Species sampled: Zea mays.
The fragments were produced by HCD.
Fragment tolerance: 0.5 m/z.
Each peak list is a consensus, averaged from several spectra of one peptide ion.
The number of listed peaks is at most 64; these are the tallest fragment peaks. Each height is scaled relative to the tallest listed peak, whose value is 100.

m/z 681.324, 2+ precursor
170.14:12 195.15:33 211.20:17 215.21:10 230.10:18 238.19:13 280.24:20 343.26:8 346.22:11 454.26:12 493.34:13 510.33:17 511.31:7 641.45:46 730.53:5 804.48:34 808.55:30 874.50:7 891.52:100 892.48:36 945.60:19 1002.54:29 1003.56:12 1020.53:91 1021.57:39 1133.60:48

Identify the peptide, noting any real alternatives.
NNLESYIYSMK - very strong

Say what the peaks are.
* 211.20 = b2-H2O
* 454.26 = b4-NH3
* 510.33 = y4-H2O
* 641.45 = y5
* 804.48 = y6
* 874.50 = y7-NH3
* 891.52 = y7
* 892.48 = y7 isotope
* 1002.54 = y8-H2O
* 1020.53 = y8
* 1021.57 = y8 isotope
* 1133.60 = y9